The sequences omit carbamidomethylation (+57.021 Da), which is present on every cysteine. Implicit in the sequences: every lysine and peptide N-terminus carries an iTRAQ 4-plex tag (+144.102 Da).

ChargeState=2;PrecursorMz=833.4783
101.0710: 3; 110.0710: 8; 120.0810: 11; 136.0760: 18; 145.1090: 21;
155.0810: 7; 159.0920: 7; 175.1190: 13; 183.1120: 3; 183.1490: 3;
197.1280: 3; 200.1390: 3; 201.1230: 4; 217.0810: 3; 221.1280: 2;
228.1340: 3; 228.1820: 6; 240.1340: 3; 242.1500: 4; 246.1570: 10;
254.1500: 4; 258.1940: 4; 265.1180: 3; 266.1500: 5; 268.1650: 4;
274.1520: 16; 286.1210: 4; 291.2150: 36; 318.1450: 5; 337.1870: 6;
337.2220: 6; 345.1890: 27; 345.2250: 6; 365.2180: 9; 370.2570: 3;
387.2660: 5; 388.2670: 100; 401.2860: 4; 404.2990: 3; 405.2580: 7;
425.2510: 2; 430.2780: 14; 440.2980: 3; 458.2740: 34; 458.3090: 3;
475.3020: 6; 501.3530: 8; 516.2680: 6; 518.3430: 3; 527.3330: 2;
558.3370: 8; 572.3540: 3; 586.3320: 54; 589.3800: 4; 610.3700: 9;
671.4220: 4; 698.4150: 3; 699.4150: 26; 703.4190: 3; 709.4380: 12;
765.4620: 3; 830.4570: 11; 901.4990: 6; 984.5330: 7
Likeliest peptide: EALQLMATYLPK
Posterior probability: 99%
Modifications: only the fixed ones; Elemental formula: C71[13C]6H128N16[15N]2O20S; Theoretical neutral mass: 1664.9415 Da; Intensity explained: 67%; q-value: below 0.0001; Protein match: 26S proteasome non-ATPase regulatory subunit 1 (Psmd1, Q3TXS7); Position in protein: 418-429; Residues whose order the peaks leave open: T8-Y9
Explained peaks:
101.0710: 3 <Imm-Q>; 110.0710: 8 <unknown>; 120.0810: 11 <unknown>; 136.0760: 18 <Imm-Y>; 145.1090: 21 <cleaved tag>;
155.0810: 7 <unknown>; 159.0920: 7 <unknown>; 175.1190: 13 <unknown>; 183.1120: 3 <unknown>; 183.1490: 3 <unknown>;
197.1280: 3 <unknown>; 200.1390: 3 <unknown>; 201.1230: 4 <unknown>; 217.0810: 3 <unknown>; 221.1280: 2 <unknown>;
228.1340: 3 <unknown>; 228.1820: 6 <unknown>; 240.1340: 3 <unknown>; 242.1500: 4 <LQ internal>; 246.1570: 10 <a1>;
254.1500: 4 <unknown>; 258.1940: 4 <unknown>; 265.1180: 3 <TY internal>; 266.1500: 5 <unknown>; 268.1650: 4 <unknown>;
274.1520: 16 <b1>; 286.1210: 4 <unknown>; 291.2150: 36 <y1>; 318.1450: 5 <unknown>; 337.1870: 6 <unknown>;
337.2220: 6 <unknown>; 345.1890: 27 <b2>; 345.2250: 6 <unknown>; 365.2180: 9 <unknown>; 370.2570: 3 <y2-H2O>;
387.2660: 5 <unknown>; 388.2670: 100 <y2>; 401.2860: 4 <unknown>; 404.2990: 3 <unknown>; 405.2580: 7 <unknown>;
425.2510: 2 <unknown>; 430.2780: 14 <a3>; 440.2980: 3 <unknown>; 458.2740: 34 <b3>; 458.3090: 3 <unknown>;
475.3020: 6 <unknown>; 501.3530: 8 <y3>; 516.2680: 6 <unknown>; 518.3430: 3 <unknown>; 527.3330: 2 <unknown>;
558.3370: 8 <a4>; 572.3540: 3 <unknown>; 586.3320: 54 <b4>; 589.3800: 4 <unknown>; 610.3700: 9 <unknown>;
671.4220: 4 <a5>; 698.4150: 3 <unknown>; 699.4150: 26 <b5>; 703.4190: 3 <unknown>; 709.4380: 12 <unknown>;
765.4620: 3 <y5>; 830.4570: 11 <b6>; 901.4990: 6 <b7>; 984.5330: 7 <b8-H2O>

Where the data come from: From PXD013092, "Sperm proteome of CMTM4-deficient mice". Biological source: Mus musculus. Proteins were proteolysed with trypsin. The spectra were recorded on Q Exactive.